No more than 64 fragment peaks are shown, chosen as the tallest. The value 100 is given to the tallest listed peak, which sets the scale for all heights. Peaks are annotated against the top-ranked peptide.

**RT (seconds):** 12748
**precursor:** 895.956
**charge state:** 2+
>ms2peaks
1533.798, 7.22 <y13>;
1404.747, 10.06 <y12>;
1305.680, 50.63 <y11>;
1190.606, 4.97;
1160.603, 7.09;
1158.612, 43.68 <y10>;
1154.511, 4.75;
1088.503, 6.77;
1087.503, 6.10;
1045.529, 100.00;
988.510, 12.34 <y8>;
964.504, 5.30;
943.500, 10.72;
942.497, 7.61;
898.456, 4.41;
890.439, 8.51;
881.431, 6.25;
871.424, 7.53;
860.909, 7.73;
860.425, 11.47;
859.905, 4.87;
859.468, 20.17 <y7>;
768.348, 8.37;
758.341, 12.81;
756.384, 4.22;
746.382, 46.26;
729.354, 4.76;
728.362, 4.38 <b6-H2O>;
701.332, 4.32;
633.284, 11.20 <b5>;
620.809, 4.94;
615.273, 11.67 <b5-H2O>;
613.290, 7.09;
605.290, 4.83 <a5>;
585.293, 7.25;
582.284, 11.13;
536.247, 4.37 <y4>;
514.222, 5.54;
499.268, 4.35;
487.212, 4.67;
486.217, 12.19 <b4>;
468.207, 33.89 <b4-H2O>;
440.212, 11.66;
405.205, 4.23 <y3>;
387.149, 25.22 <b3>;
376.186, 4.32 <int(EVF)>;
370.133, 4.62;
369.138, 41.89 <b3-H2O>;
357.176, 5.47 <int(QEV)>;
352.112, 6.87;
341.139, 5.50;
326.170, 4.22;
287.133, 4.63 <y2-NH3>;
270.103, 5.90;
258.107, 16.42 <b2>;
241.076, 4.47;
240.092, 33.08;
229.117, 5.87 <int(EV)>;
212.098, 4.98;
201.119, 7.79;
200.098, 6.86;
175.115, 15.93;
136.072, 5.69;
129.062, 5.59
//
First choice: EQEVFIGELPLMTER
Certainty: 99%
Lower-ranked matches: none in contention
Formula: C79H127N19O26S
Calculated mass: 1789.8920 Da
Backbone bonds with an ion: 8 of 14
Precursor neutral mass: 1789.897 Da
Stretches of unproven order: E1-Q2, I6-G7, L9-L11, T13-R15

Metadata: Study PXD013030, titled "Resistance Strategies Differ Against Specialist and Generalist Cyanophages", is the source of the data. Experimental condition: organism: Synechococcus; treatment: cyanophage infection. Digestion protease: trypsin. The instrument was Q Exactive, and the fragmentation method was HCD.